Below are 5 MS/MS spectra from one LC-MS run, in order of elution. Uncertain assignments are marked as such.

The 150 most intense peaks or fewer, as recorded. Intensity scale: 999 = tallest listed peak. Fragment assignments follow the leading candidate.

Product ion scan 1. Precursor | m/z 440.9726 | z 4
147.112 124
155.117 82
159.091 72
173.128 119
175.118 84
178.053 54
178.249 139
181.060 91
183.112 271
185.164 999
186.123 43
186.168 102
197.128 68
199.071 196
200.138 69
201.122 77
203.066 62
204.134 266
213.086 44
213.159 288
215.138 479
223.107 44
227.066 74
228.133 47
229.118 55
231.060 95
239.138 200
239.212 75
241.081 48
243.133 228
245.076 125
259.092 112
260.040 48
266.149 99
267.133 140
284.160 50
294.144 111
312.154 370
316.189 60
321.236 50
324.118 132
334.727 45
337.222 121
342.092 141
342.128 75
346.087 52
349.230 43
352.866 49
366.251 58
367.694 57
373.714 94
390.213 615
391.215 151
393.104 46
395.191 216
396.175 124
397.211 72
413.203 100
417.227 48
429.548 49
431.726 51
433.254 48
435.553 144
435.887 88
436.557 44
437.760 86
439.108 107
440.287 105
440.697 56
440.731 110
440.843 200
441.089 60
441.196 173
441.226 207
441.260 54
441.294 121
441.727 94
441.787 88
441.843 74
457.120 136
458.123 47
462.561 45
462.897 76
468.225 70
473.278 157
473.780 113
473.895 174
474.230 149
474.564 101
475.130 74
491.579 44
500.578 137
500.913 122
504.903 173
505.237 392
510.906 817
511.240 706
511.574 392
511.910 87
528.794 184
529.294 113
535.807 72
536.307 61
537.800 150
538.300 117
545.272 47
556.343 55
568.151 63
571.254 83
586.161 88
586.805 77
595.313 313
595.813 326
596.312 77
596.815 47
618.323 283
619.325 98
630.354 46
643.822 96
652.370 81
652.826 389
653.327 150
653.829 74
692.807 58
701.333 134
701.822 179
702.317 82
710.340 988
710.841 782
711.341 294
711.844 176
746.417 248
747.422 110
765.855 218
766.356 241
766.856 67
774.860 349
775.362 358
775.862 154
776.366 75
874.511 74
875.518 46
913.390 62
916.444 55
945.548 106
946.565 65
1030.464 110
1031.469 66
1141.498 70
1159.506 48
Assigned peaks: 185.164 = a2 | 710.340 = y12^2 | 710.841 = y12^2+i | 390.213 = y3 | 215.138 = LE-CO internal | 505.237 = y4 | 652.826 = y11^2 | 775.362 = y13^2+i | 774.860 = y13^2 | 595.813 = y10^2+i | 595.313 = y10^2 | 711.341 = y12^2+2i | 213.159 = b2 | 618.323 = y5 | 204.134 = y2 | 746.417 = y6 | 766.356 = y13-H2O^2+i | 243.133 = LE internal | 765.855 = y13-H2O^2 | 528.794 = y9-H2O^2 | 701.822 = y12-NH3^2 | 711.844 = y12^2+3i | 473.895 = y12^3 | 473.278 = y8^2 | 775.862 = y13^2+2i | 391.215 = y3+i | 653.327 = y11^2+i | 537.800 = y9^2 | 474.230 = y12^3+i | 435.553 = y11^3 | 701.333 = y12-H2O^2 | 245.076 = EN(deam) internal | 147.112 = y1 | 538.300 = y9^2+i | 529.294 = y9-H2O^2+i | 473.780 = y8^2+i | 747.422 = y6+i | 945.548 = y8 | 186.168 = a2+i | 474.564 = y12^3+2i | 619.325 = y5+i | 643.822 = y11-H2O^2 | 231.060 = N(deam)D internal | 373.714 = y6^2 | 435.887 = y11^3+i | 437.760 = y7^2 | 586.805 = y10-NH3^2 | 596.312 = y10^2+2i | 201.122 = LD-CO internal | 776.366 = y13^2+3i | 653.829 = y11^2+2i | 227.066 = EN(deam)-H2O internal | 475.130 = EN(deam)DD internal | 874.511 = y7 | 397.211 = y10^3 | 159.091 = immonium W | 200.138 = AK internal | 766.856 = y13-H2O^2+2i | 203.066 = N(deam)D-CO internal | 229.118 = LD internal | 346.087 = N(deam)DD internal | 596.815 = y10^2+3i | 875.518 = y7+i | 186.123 = y2-H2O
First choice: VLEN(deam)DDEAKKLDWGK
Match confidence: 0.90
Other candidates: none close

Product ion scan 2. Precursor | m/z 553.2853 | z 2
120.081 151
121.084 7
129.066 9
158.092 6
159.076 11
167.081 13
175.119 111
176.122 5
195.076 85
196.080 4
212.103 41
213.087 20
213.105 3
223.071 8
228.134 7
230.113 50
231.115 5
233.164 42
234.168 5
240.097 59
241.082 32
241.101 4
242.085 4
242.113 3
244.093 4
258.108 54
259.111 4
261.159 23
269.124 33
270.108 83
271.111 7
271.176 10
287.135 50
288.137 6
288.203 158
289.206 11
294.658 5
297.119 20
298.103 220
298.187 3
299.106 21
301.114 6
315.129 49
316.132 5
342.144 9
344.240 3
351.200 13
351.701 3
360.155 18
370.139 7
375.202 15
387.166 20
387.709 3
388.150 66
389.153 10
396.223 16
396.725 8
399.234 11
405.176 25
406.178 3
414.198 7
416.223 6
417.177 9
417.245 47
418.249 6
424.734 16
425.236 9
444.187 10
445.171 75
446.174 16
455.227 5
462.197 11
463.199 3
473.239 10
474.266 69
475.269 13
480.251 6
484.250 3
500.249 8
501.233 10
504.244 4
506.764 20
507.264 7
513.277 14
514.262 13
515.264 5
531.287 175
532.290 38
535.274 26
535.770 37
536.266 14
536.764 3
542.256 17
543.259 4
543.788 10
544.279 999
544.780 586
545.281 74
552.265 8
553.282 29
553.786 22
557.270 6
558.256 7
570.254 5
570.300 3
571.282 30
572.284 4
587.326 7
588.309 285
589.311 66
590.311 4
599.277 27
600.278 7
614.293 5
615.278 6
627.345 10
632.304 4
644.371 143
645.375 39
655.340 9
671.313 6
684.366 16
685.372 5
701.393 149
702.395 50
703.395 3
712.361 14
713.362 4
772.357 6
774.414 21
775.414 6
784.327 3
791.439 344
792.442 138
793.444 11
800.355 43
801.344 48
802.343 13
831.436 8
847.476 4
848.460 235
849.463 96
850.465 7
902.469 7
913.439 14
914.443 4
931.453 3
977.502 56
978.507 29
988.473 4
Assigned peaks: 544.279 = parent-H2O^2 | 544.780 = parent-H2O^2+i | 588.309 = y4 | 848.460 = y6 | 288.203 = y2 | 120.081 = immonium F | 701.393 = y5 | 175.119 = y1 | 849.463 = y6+i | 545.281 = parent-H2O^2+2i | 474.266 = y3 | 388.150 = b3-NH3 | 589.311 = y4+i | 240.097 = b2-H2O | 977.502 = y7 | 258.108 = b2 | 230.113 = a2 | 702.395 = y5+i | 801.344 = b6-NH3 | 800.355 = b6-H2O | 233.164 = FL-CO internal | 241.082 = b2-NH3 | 571.282 = y4-NH3 | 553.282 = parent^2 | 978.507 = y7+i | 405.176 = b3 | 261.159 = FL internal | 553.786 = parent^2+i | 387.166 = b3-H2O | 424.734 = y6^2 | 684.366 = y5-NH3 | 375.202 = FLN internal | 913.439 = b7-H2O | 802.343 = b6-NH3+i | 475.269 = y3+i | 351.200 = y5^2 | 289.206 = y2+i | 389.153 = b3-NH3+i | 271.176 = y2-NH3 | 501.233 = b4-NH3 | 425.236 = y6^2+i | 500.249 = b4-H2O | 831.436 = y6-NH3 | 121.084 = immonium F+i | 228.134 = LN internal | 414.198 = LNE(cam) internal | 850.465 = y6+2i | 301.114 = NE(cam) internal | 615.278 = b5-NH3 | 480.251 = y7-H2O^2 | 158.092 = y1-NH3 | 416.223 = y6-NH3^2 | 614.293 = b5-H2O | 234.168 = FL-CO internal+i | 231.115 = a2+i | 176.122 = y1+i | 294.658 = y4^2 | 685.372 = y5-NH3+i | 914.443 = b7-H2O+i | 241.101 = b2-H2O+i | 504.244 = EFLN internal | 590.311 = y4+2i | 259.111 = b2+i | 242.085 = b2-NH3+i | 572.284 = y4-NH3+i | 632.304 = b5 | 703.395 = y5+2i | 351.701 = y5^2+i | 931.453 = b7 | 406.178 = b3+i | 570.300 = y4-H2O
First choice: QEFLNE(cam)IR
Match confidence: 0.55
Other candidates: QE(cam)FLNEIR (0.05)
Positional isomers that this scan does not fully resolve.

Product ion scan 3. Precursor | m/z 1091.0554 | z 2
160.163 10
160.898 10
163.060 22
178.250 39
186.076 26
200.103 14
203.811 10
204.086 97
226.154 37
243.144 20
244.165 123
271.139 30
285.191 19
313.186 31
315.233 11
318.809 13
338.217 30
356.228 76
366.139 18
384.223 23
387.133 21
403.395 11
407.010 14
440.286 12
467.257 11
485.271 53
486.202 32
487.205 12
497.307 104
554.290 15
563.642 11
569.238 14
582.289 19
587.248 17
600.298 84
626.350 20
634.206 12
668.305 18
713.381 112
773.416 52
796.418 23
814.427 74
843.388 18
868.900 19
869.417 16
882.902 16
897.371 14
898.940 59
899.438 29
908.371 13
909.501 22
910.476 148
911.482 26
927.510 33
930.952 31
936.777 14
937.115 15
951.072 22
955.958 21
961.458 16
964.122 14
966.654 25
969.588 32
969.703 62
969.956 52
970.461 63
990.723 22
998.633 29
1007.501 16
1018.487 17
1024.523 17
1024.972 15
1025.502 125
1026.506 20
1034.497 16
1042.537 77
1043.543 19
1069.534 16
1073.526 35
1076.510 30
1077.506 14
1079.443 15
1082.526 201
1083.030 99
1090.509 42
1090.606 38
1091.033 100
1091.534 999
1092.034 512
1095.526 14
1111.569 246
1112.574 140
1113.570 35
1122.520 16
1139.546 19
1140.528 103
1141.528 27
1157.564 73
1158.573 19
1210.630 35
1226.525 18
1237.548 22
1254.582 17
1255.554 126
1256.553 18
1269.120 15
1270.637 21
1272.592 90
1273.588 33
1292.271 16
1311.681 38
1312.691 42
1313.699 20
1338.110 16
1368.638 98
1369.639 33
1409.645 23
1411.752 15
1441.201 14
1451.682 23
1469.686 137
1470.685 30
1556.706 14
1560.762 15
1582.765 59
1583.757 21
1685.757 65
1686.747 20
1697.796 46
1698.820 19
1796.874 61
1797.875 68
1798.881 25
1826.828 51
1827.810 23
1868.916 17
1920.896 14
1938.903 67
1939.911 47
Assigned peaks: 1082.526 = parent-NH3^2 | 910.476 = y8 | 1025.502 = b10-NH3 | 244.165 = y2 | 713.381 = b7 | 497.307 = y5 | 1083.030 = parent-NH3^2+i | 600.298 = b6 | 1042.537 = b10 | 356.228 = b4 | 814.427 = b8 | 1157.564 = b11 | 485.271 = b5 | 773.416 = y7 | 226.154 = y2-H2O | 927.510 = b9 | 338.217 = b4-H2O | 911.482 = y8+i | 1451.682 = y13-NH3 | 796.418 = b8-H2O | 909.501 = b9-H2O | 1237.548 = y11-NH3 | 243.144 = b3 | 626.350 = y6 | 1026.506 = b10-NH3+i | 1139.546 = y10 | 1158.573 = b11+i | 582.289 = b6-H2O | 1043.543 = b10+i | 1024.523 = y9 | 1254.582 = y11 | 1007.501 = y9-NH3 | 961.458 = y17-NH3^2 | 1122.520 = y10-NH3 | 1920.896 = b18-NH3 | 440.286 = y4 | 467.257 = b5-H2O
First choice: GGKLEN(deam)LTLDDNHFEGPVPK
Match confidence: 0.90
Other candidates: none close

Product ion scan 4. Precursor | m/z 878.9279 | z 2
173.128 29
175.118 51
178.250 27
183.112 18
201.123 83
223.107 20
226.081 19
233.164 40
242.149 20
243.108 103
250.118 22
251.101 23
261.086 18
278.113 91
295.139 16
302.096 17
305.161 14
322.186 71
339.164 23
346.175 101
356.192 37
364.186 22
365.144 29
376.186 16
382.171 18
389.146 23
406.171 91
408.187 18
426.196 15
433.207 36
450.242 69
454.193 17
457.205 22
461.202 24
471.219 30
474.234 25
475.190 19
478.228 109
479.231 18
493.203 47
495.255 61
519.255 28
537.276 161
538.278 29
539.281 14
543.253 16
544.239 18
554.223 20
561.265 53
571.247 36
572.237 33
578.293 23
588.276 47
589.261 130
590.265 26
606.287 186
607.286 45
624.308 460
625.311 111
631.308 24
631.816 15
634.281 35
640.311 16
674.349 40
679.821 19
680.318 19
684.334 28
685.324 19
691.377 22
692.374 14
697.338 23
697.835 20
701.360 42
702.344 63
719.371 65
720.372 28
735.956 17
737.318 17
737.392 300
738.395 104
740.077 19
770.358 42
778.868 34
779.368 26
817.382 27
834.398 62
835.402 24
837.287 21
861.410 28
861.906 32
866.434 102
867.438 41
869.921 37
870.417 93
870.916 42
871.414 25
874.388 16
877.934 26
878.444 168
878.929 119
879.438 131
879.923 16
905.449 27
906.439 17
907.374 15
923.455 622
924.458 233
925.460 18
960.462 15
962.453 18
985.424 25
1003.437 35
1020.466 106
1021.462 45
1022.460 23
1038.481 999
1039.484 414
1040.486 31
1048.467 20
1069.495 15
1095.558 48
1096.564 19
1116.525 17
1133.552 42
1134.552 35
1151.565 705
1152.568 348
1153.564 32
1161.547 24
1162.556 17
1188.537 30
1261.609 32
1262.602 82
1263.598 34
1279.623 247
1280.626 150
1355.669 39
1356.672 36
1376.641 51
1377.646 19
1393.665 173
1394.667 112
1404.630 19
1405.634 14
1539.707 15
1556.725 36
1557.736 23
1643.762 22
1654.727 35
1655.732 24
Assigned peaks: 1038.481 = y9 | 1151.565 = y10 | 923.455 = y8 | 624.308 = y5 | 1039.484 = y9+i | 1152.568 = y10+i | 737.392 = y6 | 1279.623 = y11 | 924.458 = y8+i | 606.287 = b5 | 1393.665 = y12 | 537.276 = y4 | 1280.626 = y11+i | 879.438 = parent^2+i | 589.261 = b5-NH3 | 878.929 = parent^2 | 1394.667 = y12+i | 625.311 = y5+i | 478.228 = b4 | 1020.466 = b9 | 738.395 = y6+i | 243.108 = NQ internal | 866.434 = y7 | 346.175 = b3-H2O | 870.417 = parent-NH3^2 | 278.113 = YN internal | 406.171 = YNQ internal | 201.123 = b2 | 1262.602 = y11-NH3 | 322.186 = y2 | 450.242 = y3 | 719.371 = b6 | 702.344 = b6-NH3 | 834.398 = b7 | 175.118 = y1 | 1376.641 = y12-NH3 | 493.203 = SYNQ internal | 588.276 = b5-H2O | 607.286 = b5+i | 1021.462 = b9+i | 701.360 = b6-H2O | 870.916 = parent-NH3^2+i | 1133.552 = b10 | 770.358 = y13-NH3^2 | 867.438 = y7+i | 869.921 = parent-H2O^2 | 356.192 = NQL internal | 1556.725 = y13 | 1134.552 = b10+i | 1003.437 = b9-NH3 | 778.868 = y13^2 | 1263.598 = y11-NH3+i | 1261.609 = y11-H2O | 1153.564 = y10+2i | 1040.486 = y9+2i | 471.219 = NQLD internal | 538.278 = y4+i | 365.144 = SYN internal | 173.128 = a2 | 720.372 = b6+i | 519.255 = YNQL internal | 905.449 = y8-H2O | 590.265 = b5-NH3+i | 779.368 = y13^2+i | 871.414 = parent-NH3^2+2i | 631.308 = y11-H2O^2 | 461.202 = b4-NH3 | 835.402 = b7+i | 697.338 = y12^2 | 1022.460 = b9+2i | 578.293 = a5 | 1557.736 = y13+i | 251.101 = SY internal | 691.377 = a6 | 1643.762 = y14 | 364.186 = b3 | 250.118 = YN-CO internal | 223.107 = SY-CO internal | 242.149 = QL internal | 697.835 = y12^2+i | 1377.646 = y12-NH3+i | 183.112 = b2-H2O | 925.460 = y8+2i | 479.231 = b4+i | 1116.525 = b10-NH3 | 302.096 = DGE internal | 640.311 = y11^2 | 874.388 = b8-NH3 | 1539.707 = y13-NH3 | 539.281 = y4+2i | 692.374 = a6+i | 305.161 = y2-NH3
First choice: LSYNQLDGEISSQFR
Match confidence: 0.99
Other candidates: none close

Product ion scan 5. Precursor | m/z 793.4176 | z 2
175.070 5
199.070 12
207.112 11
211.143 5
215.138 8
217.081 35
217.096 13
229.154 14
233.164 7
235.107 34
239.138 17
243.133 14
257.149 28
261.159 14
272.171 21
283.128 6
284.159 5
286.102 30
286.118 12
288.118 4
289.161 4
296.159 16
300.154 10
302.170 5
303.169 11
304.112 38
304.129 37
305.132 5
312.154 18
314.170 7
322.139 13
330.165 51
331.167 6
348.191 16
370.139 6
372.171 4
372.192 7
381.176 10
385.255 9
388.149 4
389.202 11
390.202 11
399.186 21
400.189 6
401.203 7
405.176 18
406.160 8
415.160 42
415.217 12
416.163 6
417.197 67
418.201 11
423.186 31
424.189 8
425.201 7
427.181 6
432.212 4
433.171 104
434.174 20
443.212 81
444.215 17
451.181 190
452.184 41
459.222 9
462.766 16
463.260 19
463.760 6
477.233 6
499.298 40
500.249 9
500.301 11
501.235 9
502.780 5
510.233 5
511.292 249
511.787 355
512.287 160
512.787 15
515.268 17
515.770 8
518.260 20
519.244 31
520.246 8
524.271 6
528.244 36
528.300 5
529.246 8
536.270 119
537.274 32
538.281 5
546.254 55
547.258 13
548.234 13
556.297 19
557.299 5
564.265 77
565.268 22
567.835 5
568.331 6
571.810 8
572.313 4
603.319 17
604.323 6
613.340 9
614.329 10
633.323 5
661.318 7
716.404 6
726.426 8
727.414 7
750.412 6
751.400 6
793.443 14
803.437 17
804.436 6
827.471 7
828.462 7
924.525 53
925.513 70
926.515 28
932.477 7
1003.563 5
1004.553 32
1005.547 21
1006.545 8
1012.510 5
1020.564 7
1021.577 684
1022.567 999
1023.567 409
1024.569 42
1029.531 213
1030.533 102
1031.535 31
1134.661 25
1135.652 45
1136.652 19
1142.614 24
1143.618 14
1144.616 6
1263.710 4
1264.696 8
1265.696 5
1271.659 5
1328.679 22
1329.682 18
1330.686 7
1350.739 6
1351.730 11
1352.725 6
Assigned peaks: 1022.567 = y9 | 1023.567 = y9+i | 511.787 = y9^2 | 451.181 = b4 | 512.287 = y9^2+i | 536.270 = a5 | 433.171 = b4-H2O | 564.265 = b5 | 925.513 = y8 | 417.197 = SSEI internal | 546.254 = b5-H2O | 330.165 = SEI internal | 1135.652 = y10 | 1024.569 = y9+2i | 452.184 = b4+i | 499.298 = y4 | 304.112 = SSE internal | 304.129 = b3-H2O | 217.081 = SE internal | 235.107 = b2 | 537.274 = a5+i | 1004.553 = y9-H2O | 423.186 = a4 | 286.102 = SSE-H2O internal | 926.515 = y8+i | 565.268 = b5+i | 272.171 = y2 | 1005.547 = y9-H2O+i | 434.174 = b4-H2O+i | 1136.652 = y10+i | 463.260 = y8^2 | 312.154 = SEI-H2O internal | 296.159 = PPT internal | 512.787 = y9^2+2i | 243.133 = EI internal | 322.139 = b3 | 547.258 = b5-H2O+i | 217.096 = b2-H2O | 199.070 = SE-H2O internal | 500.301 = y4+i | 418.201 = SSEI internal+i | 207.112 = a2 | 1351.730 = y12 | 614.329 = y5 | 385.255 = y3 | 1264.696 = y11 | 1006.545 = y9-H2O+2i | 215.138 = TL internal | 424.189 = a4+i | 727.414 = y6 | 828.462 = y7 | 661.318 = b6 | 524.271 = PPTLN(deam) internal | 331.167 = SEI internal+i | 463.760 = y8^2+i | 1352.725 = y12+i | 568.331 = y10^2 | 538.281 = a5+2i | 175.070 = SS internal | 1265.696 = y11+i | 633.323 = a6 | 211.143 = IP internal | 502.780 = y9-H2O^2 | 305.132 = b3-H2O+i
First choice: FSSEIPPTLN(deam)NLPR
Match confidence: 0.90
Other candidates: FSSEIPPTLNN(deam)LPR (0.05)
Positional isomers that this scan does not fully resolve.

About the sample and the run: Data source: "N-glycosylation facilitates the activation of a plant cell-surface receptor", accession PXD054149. The sample was taken from Arabidopsis thaliana. Sample conditions: material: seedlings, MIK2-HA gel band; genotype: 35S::MIK2-HA overexpression; time: 2 weeks; medium: 1/2 MS plates; extract: anti-HA immunoprecipitation, in-gel trypsin digest. Proteolysis: trypsin. The measurements used Orbitrap Fusion Lumos as the mass spectrometer and HCD for fragmentation.